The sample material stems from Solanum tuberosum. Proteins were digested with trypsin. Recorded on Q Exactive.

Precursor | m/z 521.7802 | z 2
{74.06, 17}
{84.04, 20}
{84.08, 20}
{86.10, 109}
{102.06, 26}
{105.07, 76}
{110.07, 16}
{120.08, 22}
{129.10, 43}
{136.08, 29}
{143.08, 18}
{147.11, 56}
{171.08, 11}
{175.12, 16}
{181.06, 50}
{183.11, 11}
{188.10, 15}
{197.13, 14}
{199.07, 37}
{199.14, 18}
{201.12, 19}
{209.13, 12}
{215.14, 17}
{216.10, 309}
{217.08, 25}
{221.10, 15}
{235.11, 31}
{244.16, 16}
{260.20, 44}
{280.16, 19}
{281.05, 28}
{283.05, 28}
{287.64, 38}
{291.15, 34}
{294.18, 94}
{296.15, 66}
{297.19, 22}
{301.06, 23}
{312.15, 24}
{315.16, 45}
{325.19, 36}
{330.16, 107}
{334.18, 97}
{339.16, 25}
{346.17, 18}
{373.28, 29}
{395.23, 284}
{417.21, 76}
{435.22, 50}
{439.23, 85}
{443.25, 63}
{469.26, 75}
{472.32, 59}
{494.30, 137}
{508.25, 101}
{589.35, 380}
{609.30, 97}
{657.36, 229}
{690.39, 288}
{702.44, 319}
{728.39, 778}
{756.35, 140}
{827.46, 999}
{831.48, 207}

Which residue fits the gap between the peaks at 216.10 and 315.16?
A residue mass of 99.07, that of valine (V), matches the observed gap of 99.06.

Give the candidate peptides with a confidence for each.
SQVAYVTFK
Estimated confidence: 99%

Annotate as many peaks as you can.
74.06 [imm. T]; 84.04 [imm. Q-17]; 84.08 [imm. K-17]; 120.08 [imm. F]; 129.10 [y1-18]; 136.08 [imm. Y]; 147.11 [y1]; 183.11 [int(VT-18)]; 188.10 [a2]; 199.07 [b2-17]; 201.12 [int(VT)]; 216.10 [b2]; 235.11 [int(AY)]; 294.18 [y2]; 315.16 [b3]; 334.18 [int(VAY)]; 395.23 [y3]; 435.22 [int(AYVT)]; 469.26 [y8-18^2]; 494.30 [y4]; 657.36 [y5]; 728.39 [y6]; 827.46 [y7]

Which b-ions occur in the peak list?
b2 and b3.